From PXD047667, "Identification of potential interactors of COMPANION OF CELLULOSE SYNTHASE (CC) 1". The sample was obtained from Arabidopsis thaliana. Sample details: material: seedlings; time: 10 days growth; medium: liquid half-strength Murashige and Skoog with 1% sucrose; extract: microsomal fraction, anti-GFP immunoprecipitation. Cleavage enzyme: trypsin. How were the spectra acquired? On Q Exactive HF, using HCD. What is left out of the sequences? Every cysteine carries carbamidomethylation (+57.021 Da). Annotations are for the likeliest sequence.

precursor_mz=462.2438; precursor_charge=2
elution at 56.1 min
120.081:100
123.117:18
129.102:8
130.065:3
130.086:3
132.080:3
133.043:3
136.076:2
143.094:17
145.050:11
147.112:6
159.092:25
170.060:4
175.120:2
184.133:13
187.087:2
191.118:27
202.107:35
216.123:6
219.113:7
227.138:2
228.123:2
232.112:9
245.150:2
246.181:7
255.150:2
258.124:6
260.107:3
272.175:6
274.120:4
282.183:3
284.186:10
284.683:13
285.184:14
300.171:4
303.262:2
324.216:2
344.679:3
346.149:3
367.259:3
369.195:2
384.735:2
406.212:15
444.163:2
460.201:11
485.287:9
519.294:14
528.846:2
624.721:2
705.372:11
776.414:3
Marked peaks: 147.112 (y1 +K); 246.181 (y2 +V); 406.212 (y3 +C); 519.294 (y4 +L); 705.372 (y5 +W); 776.414 (y6 +A); 219.113 (b2 +FA); 129.102 (y1-H2O); 130.086 (y1-NH3); 344.679 (y5-NH3++); 191.118 (a2); 232.112 (internal-CV-CO); 258.124 (internal-AW); 260.107 (internal-CV); 272.175 (internal-WL-CO); 274.120 (internal-LC); 300.171 (internal-WL); 460.201 (internal-WLC); 120.081 (F immonium); 133.043 (C(cam) immonium); 159.092 (W immonium)
Best hit: FAWLCVK 99%
Mods: only the fixed ones
Matched intensity: 59%
Bond coverage: 6 of 6
Neutral mass: 922.473 Da
Order taken from the database: none